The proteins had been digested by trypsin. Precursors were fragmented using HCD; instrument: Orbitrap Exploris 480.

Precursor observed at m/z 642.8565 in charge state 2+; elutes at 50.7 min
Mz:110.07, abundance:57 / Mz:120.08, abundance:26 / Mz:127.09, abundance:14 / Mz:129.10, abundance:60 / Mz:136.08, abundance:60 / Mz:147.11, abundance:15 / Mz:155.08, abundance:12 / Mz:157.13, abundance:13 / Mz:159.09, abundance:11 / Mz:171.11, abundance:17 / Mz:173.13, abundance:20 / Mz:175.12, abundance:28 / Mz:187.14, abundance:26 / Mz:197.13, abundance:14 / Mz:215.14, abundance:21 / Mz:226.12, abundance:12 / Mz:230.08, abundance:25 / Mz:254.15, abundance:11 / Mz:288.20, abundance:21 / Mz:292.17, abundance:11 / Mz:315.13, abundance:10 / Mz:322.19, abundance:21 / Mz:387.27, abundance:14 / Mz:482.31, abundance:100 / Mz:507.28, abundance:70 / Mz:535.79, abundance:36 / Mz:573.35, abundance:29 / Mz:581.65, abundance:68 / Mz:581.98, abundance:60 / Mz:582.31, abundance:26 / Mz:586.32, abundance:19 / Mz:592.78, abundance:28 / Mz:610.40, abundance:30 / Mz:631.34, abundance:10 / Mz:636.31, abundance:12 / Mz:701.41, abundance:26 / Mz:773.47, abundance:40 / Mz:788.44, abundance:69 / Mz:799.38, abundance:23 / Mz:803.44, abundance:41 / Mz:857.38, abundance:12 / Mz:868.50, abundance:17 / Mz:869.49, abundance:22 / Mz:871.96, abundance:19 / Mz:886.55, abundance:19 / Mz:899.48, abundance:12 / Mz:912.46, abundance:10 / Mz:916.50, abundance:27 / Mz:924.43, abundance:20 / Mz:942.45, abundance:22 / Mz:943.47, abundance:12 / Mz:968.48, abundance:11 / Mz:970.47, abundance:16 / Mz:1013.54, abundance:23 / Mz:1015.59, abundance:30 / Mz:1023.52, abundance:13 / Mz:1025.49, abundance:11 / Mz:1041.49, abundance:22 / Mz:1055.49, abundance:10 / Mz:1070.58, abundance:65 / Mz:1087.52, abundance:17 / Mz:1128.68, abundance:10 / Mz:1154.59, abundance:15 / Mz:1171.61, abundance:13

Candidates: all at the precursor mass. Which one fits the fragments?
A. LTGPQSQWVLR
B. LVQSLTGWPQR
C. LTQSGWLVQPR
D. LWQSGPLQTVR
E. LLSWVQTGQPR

A
b and y ions matched to peaks: 14 for A, 3 for B, 7 for C, 3 for D and 4 for E.

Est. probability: 0.99
Labelled peaks: imm W (159.09) | y(1) (175.12) | a(2) (187.14) | b(2)-H2O (197.13) | b(2) (215.14) | b(3)-H2O (254.15) | y(2) (288.20) | y(3) (387.27) | y(8) 2+ (507.28) | y(9) 2+ (535.79) | y(4) (573.35) | y(10) 2+ (586.32) | y(5) (701.41) | y(6) (788.44) | y(7)-NH3 (899.48) | y(7) (916.50) | y(8) (1013.54) | y(9) (1070.58) | y(10)-NH3 (1154.59) | y(10) (1171.61)